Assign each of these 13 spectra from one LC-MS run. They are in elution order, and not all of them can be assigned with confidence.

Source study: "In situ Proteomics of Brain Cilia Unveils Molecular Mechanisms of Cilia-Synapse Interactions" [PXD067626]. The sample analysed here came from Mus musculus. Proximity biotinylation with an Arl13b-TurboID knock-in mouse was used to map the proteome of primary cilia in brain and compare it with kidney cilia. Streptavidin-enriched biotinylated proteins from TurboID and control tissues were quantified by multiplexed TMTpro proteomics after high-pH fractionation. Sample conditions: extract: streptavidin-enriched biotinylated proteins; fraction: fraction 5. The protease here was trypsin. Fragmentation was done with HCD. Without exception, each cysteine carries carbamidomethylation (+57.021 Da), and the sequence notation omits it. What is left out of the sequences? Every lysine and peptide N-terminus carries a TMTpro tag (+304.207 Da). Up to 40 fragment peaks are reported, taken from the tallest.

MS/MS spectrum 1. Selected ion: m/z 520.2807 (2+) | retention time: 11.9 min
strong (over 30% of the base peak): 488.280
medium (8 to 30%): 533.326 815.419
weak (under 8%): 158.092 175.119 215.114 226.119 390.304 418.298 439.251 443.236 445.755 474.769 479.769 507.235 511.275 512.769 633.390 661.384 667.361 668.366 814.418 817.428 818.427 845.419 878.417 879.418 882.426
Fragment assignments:
m/z 158.092: y1-17
m/z 175.119: y1
m/z 215.114: y2-17
m/z 390.304: a1
m/z 418.298: b1
m/z 443.236: y5-64
m/z 488.280: parent-64^2+
m/z 507.235: y5
m/z 511.275: parent-18^2+
m/z 533.326: b2
Proposed sequence: LDM(ox)GAGR [50%]; or IDGMGSR [5%]

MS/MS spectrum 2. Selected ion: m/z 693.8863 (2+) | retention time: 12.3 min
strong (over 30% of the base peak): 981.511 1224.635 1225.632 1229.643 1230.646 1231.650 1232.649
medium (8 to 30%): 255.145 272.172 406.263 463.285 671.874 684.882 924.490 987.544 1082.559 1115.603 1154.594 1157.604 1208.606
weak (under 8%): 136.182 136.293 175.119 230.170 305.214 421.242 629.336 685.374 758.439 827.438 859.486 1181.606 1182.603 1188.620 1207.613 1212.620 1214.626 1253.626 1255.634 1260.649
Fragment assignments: none made
Proposed sequence: unknown

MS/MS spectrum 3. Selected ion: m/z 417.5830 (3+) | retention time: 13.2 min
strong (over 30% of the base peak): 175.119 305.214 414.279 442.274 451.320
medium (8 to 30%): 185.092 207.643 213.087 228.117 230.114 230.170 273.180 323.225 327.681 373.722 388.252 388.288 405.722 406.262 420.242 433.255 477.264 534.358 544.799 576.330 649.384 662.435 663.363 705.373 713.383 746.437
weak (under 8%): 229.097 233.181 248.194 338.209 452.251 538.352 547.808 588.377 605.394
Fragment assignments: none made
Proposed sequence: not identified

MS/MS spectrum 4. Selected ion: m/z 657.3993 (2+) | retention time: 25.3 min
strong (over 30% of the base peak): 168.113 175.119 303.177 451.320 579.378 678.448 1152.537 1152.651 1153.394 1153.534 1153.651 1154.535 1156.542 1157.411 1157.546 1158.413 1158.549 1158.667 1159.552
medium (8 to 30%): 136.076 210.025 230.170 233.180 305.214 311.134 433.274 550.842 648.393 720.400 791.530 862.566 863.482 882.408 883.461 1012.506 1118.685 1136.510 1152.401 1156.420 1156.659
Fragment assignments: none made
Proposed sequence: no confident match

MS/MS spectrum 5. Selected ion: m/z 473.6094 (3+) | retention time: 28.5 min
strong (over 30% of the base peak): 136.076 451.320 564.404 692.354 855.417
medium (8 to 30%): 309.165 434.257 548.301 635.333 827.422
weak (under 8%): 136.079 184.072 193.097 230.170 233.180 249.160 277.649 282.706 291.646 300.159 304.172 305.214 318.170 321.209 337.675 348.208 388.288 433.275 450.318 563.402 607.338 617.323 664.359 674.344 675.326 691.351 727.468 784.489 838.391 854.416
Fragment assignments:
m/z 136.076: imm. Y
m/z 282.706: y2^2+
m/z 305.214: intact tag
m/z 434.257: b1
m/z 451.320: y1
m/z 548.301: b2
m/z 564.404: y2
m/z 607.338: a3
m/z 617.323: b3-18
m/z 635.333: b3
m/z 664.359: a4
m/z 674.344: b4-18
m/z 675.326: b4-17
m/z 692.354: b4
m/z 727.468: y3
m/z 784.489: y4
m/z 827.422: a5
m/z 838.391: b5-17
m/z 855.417: b5
Proposed sequence: ENSGYLK [99%]
PTMs: only the fixed ones
Elemental formula: C51[13C]14H105N11[15N]4O19
Share of listed intensity explained: 87%
Residues the ladder does not order: none

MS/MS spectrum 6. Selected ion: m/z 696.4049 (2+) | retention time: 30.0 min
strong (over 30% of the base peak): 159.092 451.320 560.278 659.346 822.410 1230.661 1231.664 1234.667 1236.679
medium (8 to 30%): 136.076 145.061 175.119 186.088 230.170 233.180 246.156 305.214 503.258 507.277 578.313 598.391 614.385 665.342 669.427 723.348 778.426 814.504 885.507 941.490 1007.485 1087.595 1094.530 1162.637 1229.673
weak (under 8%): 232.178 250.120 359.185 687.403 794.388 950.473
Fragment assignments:
m/z 136.076: imm. Y
m/z 305.214: intact tag
m/z 451.320: y1
m/z 578.313: b3
m/z 614.385: y2
m/z 665.342: b4
m/z 687.403: parent-18^2+
m/z 778.426: b5
m/z 814.504: y4
m/z 941.490: b6
Proposed sequence: EGSSLYK [30%]

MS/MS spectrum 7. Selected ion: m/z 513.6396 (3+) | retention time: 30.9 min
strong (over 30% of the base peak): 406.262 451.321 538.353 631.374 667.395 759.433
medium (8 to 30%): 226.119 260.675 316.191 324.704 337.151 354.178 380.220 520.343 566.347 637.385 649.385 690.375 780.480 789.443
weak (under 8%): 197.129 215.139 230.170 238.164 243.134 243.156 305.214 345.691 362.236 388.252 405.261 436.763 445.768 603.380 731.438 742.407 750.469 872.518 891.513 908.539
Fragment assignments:
m/z 215.139: LE-28 internal
m/z 226.119: PQ internal
m/z 243.134: LE internal
m/z 260.675: y2-18^2+
m/z 305.214: intact tag
m/z 354.178: PQQ internal
m/z 406.262: b1
m/z 445.768: y5-18^2+
m/z 451.321: y1
m/z 520.343: y2-18
m/z 538.353: y2
m/z 603.380: a3
m/z 631.374: b3
m/z 649.385: y3-18
m/z 667.395: y3
m/z 731.438: a4
m/z 742.407: b4-17
m/z 759.433: b4
m/z 780.480: y4
m/z 872.518: b5
m/z 891.513: y5-17
m/z 908.539: y5
Proposed sequence: TPQQLESK [99%]
PTMs: only the fixed ones
Elemental formula: C55[13C]14H117N13[15N]4O21
Share of listed intensity explained: 77%
Residues the ladder does not order: P2-Q3

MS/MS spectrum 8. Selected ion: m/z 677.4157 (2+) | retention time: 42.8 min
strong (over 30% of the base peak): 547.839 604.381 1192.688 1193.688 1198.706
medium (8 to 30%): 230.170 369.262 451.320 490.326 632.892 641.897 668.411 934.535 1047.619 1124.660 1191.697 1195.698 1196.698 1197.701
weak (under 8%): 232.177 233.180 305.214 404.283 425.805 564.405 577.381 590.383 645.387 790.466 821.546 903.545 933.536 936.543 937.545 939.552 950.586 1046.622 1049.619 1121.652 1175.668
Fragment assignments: none made
Proposed sequence: no peptide assigned

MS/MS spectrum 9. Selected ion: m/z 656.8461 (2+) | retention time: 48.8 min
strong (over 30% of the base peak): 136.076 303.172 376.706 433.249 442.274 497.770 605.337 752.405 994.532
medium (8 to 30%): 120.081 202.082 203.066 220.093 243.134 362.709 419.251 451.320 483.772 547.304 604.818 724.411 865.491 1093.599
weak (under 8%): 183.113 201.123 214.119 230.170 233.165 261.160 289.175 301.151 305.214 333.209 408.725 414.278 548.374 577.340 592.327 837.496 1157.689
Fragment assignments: none made
Proposed sequence: unassigned

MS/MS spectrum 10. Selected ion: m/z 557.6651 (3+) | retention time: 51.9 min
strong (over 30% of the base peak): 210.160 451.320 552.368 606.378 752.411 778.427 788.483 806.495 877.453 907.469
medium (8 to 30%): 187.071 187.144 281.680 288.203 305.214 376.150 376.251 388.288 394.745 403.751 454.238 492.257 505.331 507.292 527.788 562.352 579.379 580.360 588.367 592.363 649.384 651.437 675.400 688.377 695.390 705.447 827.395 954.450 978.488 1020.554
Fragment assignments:
m/z 281.680: y2-18^2+
m/z 305.214: intact tag
m/z 451.320: y1
m/z 505.331: b2
m/z 562.352: y2-18
m/z 580.360: y2
m/z 588.367: b3-18
m/z 606.378: b3
m/z 695.390: y3
m/z 705.447: b4
m/z 752.411: y4
m/z 788.483: b5-18
m/z 806.495: b5
Proposed sequence: TVTVTLGDEK [99%]
PTMs: only the fixed ones
Elemental formula: C61[13C]14H129N13[15N]4O24
Share of listed intensity explained: 38%
Residues the ladder does not order: T1-V2

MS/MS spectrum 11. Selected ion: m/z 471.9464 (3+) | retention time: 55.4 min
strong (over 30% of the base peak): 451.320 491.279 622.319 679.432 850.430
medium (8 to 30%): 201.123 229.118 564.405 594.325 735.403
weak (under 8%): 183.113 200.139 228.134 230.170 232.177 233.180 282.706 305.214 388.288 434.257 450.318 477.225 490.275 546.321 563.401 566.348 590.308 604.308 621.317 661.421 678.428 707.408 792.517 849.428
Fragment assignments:
m/z 201.123: ID-28 internal
m/z 229.118: ID internal
m/z 282.706: y2^2+
m/z 305.214: intact tag
m/z 434.257: b1
m/z 451.320: y1
m/z 491.279: b2
m/z 564.405: y2
m/z 594.325: a3
m/z 604.308: b3-18
m/z 622.319: b3
m/z 661.421: y3-18
m/z 679.432: y3
m/z 707.408: a4
m/z 735.403: b4
m/z 792.517: y4
m/z 850.430: b5
Proposed sequence: EGMIDIK [99%]
PTMs: only the fixed ones
Elemental formula: C50[13C]14H110N10[15N]4O18S
Share of listed intensity explained: 93%
Residues the ladder does not order: none

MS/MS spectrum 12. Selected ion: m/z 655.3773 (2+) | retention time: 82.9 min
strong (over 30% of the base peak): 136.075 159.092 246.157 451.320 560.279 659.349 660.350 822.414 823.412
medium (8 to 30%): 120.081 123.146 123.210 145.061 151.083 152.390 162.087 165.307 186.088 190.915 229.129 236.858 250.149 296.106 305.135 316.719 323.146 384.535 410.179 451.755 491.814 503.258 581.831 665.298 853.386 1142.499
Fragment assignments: none made
Proposed sequence: unassigned

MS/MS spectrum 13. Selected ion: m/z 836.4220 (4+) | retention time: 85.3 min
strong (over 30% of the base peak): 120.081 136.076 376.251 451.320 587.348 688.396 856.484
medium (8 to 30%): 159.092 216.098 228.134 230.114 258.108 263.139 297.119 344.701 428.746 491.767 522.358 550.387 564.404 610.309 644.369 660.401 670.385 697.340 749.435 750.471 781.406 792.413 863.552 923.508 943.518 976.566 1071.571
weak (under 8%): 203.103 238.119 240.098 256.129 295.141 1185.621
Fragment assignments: none made
Proposed sequence: unknown